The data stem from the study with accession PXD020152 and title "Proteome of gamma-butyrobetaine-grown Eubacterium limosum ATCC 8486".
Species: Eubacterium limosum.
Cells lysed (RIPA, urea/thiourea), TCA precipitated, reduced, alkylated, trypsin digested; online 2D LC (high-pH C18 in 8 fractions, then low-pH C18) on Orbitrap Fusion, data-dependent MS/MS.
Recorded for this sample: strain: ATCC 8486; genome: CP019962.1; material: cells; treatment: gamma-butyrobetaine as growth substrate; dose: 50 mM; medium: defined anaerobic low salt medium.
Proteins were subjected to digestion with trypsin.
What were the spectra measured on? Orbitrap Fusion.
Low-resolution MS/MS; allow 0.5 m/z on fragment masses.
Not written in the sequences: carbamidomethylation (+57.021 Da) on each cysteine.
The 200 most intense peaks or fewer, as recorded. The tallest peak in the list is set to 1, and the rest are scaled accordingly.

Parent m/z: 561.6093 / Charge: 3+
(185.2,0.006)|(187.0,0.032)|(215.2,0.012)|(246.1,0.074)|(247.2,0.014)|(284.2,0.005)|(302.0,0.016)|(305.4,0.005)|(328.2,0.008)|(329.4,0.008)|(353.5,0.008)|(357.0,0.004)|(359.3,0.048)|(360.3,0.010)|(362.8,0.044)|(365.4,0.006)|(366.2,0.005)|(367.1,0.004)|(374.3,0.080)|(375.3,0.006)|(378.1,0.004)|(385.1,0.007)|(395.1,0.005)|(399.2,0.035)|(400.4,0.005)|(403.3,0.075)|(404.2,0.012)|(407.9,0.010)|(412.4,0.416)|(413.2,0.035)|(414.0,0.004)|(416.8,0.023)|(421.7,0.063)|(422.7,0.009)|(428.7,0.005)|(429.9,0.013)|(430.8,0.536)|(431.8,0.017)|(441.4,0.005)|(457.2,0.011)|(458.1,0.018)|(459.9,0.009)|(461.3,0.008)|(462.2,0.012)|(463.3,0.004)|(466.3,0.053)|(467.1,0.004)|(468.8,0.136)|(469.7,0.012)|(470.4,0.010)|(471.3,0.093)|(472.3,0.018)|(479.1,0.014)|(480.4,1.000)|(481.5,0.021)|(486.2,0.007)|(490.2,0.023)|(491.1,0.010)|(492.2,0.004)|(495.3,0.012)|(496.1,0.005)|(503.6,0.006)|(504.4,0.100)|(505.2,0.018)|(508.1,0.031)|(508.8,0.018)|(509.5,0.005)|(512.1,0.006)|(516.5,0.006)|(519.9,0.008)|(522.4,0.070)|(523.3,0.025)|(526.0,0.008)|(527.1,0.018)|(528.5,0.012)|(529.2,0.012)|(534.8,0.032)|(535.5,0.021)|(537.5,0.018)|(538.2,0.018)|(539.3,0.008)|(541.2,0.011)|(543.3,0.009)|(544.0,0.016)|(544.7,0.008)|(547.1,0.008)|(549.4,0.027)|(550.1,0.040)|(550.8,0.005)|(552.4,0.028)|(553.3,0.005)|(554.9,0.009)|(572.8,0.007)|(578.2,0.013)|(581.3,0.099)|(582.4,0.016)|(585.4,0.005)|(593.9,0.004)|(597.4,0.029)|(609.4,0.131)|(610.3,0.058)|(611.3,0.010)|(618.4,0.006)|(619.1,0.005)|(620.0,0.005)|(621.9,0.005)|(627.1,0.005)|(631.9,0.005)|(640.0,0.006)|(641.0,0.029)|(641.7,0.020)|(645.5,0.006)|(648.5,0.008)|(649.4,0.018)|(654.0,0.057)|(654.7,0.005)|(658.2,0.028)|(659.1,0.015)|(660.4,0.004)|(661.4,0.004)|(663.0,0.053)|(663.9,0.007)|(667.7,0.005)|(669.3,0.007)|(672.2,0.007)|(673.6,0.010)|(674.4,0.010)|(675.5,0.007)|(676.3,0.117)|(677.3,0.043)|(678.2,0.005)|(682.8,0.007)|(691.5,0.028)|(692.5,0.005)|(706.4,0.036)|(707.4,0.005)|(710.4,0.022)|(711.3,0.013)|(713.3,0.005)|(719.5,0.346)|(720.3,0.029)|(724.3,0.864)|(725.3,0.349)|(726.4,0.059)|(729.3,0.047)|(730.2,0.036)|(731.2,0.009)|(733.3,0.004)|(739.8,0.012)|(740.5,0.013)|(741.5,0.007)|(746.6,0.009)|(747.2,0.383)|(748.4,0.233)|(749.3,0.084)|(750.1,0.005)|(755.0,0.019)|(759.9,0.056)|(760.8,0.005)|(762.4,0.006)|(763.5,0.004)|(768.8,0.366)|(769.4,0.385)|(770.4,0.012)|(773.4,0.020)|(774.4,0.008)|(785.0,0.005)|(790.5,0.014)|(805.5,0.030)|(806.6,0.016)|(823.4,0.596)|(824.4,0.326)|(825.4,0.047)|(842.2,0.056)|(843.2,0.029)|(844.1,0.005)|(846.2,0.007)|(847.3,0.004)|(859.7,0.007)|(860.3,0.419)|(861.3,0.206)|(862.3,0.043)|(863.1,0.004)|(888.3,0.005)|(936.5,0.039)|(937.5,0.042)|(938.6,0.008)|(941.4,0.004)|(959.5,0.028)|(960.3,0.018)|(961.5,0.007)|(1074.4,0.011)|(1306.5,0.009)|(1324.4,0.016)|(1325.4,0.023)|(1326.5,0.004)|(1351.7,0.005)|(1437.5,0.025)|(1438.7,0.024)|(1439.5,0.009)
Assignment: ADDTSGEALVDSYLVK
Reliability: 0.99
Next best: none
Modified residues: none | Elemental formula: C72H115N17O29 | Error: +0.8 ppm | Share of listed intensity explained: 77% | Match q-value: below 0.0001
Ion assignments: {"187.0": "b2", "246.1": "y2", "359.3": "y3", "360.3": "y3 13C", "362.8": "y6²⁺", "374.3": "b8²⁺", "412.4": "y7²⁺", "421.7": "b9-H2O²⁺", "430.8": "b9²⁺", "468.8": "y8²⁺", "471.3": "b10-H2O²⁺", "480.4": "b10²⁺", "490.2": "b5", "491.1": "b5 13C", "504.4": "y9²⁺ or y4-H2O", "522.4": "y4", "523.3": "y4 13C", "581.3": "b12²⁺", "597.4": "y11²⁺", "609.4": "y5", "610.3": "y5 13C", "641.0": "y12²⁺", "658.2": "b7-H2O", "659.1": "b7-H2O 13C", "663.0": "b13²⁺", "676.3": "b7", "677.3": "b7 13C", "691.5": "y13²⁺", "706.4": "y6-H2O", "707.4": "y6-H2O 13C", "710.4": "b14-H2O²⁺", "719.5": "b14²⁺", "724.3": "y6", "725.3": "y6 13C", "729.3": "b8-H2O", "747.2": "b8", "748.4": "b8 13C", "759.9": "b15-H2O²⁺", "768.8": "b15²⁺", "805.5": "y7-H2O", "806.6": "y7-H2O 13C", "823.4": "y7", "824.4": "y7 13C", "860.3": "b9", "861.3": "b9 13C", "936.5": "y8", "959.5": "b10", "960.3": "b10 13C", "1437.5": "b14", "1438.7": "b14 13C"}